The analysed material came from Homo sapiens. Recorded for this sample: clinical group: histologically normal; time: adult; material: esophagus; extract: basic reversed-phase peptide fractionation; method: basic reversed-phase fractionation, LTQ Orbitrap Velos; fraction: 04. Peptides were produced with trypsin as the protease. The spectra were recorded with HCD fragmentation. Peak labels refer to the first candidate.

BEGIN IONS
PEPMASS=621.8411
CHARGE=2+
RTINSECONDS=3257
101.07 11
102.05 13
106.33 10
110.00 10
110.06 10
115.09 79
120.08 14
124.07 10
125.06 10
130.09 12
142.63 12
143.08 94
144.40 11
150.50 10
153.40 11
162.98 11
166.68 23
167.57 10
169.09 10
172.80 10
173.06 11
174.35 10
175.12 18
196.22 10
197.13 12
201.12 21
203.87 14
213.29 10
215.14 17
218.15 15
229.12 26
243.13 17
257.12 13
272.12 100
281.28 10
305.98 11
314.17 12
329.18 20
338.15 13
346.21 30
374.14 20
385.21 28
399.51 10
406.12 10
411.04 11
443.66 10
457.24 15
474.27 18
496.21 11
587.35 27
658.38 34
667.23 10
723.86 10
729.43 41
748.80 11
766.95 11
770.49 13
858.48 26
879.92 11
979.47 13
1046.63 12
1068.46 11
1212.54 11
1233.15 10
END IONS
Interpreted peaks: 101.07 (immonium Q); 102.05 (immonium E); 115.09 (a1); 130.09 (y1-NH3); 143.08 (b1); 201.12 (y2-NH3); 215.14 (internal EL-CO); 218.15 (y2); 243.13 (internal EL); 257.12 (internal QQ); 272.12 (b2); 314.17 (internal LEA); 329.18 (y3-NH3); 346.21 (y3); 385.21 (b3); 474.27 (y4); 587.35 (y5); 658.38 (y6); 729.43 (y7); 858.48 (y8)
Candidate peptides: {"[Carbamyl]-VELEAALQQAK": "secure, 99%"}
Formula: C53H91N15O19
Monoisotopic mass: 1241.6616 Da
Error: +4.9 ppm
From protein: Keratin, type II cytoskeletal 4 (KRT4, P19013)
Protein positions: 402-412
Species: Homo sapiens
Neutral mass: 1241.668 Da
Residues whose order the peaks leave open: A10-K11